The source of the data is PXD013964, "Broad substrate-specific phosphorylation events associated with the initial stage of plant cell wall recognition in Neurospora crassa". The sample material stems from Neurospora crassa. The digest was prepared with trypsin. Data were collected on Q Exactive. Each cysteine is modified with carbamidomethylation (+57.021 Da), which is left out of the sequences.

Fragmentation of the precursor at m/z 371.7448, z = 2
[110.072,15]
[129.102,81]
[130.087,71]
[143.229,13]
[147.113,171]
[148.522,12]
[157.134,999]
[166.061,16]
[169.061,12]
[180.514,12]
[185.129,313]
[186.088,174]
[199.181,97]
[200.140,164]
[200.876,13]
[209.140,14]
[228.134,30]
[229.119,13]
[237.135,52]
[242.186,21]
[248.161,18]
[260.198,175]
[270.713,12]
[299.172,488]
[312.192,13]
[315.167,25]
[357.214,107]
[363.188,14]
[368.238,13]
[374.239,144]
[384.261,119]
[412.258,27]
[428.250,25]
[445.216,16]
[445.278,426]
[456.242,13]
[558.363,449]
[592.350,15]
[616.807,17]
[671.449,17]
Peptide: ALIANIK (near certain)
Chemical formula: C34H63N9O9 | Mass error: +0.2 ppm | Explained intensity: 88% | Cleavages seen: 6 of 6 | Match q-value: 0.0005 | Taxon: Neurospora crassa | Precursor neutral mass: 741.475 Da
Marked peaks: 129.102 y(1)-H2O, 130.087 y(1)-NH3, 147.113 y(1), 157.134 a(2), 185.129 b(2), 186.088 AN internal, 200.140 NI-CO internal, 228.134 NI internal, 242.186 y(2)-H2O, 260.198 y(2), 299.172 IAN internal, 357.214 y(3)-NH3, 374.239 y(3), 412.258 LIAN internal, 428.250 y(4)-NH3, 445.278 y(4), 558.363 y(5), 671.449 y(6)